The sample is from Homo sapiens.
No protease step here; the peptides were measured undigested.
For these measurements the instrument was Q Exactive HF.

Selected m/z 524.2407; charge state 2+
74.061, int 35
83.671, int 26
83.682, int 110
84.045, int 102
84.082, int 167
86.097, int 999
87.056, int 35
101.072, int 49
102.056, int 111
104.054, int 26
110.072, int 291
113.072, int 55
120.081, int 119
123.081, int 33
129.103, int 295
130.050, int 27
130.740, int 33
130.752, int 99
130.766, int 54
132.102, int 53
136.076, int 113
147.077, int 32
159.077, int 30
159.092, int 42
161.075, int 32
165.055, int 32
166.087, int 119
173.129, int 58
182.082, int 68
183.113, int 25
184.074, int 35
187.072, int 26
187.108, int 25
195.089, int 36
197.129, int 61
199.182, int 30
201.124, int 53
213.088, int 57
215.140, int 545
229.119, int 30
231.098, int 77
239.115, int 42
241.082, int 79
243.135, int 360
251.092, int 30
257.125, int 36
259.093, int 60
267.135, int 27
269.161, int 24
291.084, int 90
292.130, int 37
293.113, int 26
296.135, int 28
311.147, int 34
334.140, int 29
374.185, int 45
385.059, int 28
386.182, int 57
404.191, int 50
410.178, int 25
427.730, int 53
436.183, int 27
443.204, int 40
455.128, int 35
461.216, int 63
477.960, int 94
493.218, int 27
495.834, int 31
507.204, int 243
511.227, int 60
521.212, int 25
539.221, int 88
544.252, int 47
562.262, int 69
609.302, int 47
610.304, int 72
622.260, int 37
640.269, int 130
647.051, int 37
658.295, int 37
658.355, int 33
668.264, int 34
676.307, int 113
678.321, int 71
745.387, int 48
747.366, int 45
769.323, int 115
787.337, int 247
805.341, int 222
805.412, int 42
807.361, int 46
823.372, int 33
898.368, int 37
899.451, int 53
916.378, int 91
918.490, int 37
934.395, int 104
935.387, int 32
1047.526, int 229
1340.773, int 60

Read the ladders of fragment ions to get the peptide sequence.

From precursor m/z 524.2407 and charge 2+, the neutral mass comes to 1046.467 Da.

The y series is read from the C-terminus and starts from water plus a proton (19.018):
y1 166.087: +147.069 = F
y2 267.135: +101.048 = T
y3 404.191: +137.056 = H
y4 461.216: +57.025 = G
y5 562.262: +101.046 = T
y6 676.307: +114.045 = N
y7 805.341: +129.034 = E
y8 934.395: +129.054 = E
Delta mass, final y ion to intact peptide (MH+): 113.08 = L/I

The matched peptide reads IEENTGHTF and has a calculated mass of 1046.467 Da. The mass differences alone cannot distinguish L from I.

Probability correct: 99%
Annotated peaks: [(166.09, "y1"), (267.14, "y2"), (404.19, "y3"), (461.22, "y4"), (562.26, "y5"), (676.31, "y6"), (805.34, "y7"), (934.40, "y8"), (243.14, "b2"), (386.18, "y3-H2O"), (443.20, "y4-H2O"), (544.25, "y5-H2O"), (658.30, "y6-H2O"), (787.34, "y7-H2O"), (916.38, "y8-H2O"), (215.14, "a2"), (159.08, "TG internal"), (195.09, "GH internal"), (231.10, "EE-CO internal"), (239.12, "HT internal"), (241.08, "EE-H2O internal"), (259.09, "EE internal"), (296.14, "TGH internal"), (410.18, "NTGH internal"), (74.06, "immonium T"), (84.05, "immonium E-H2O"), (86.10, "immonium L/I"), (87.06, "immonium N"), (102.06, "immonium E"), (110.07, "immonium H"), (120.08, "immonium F")]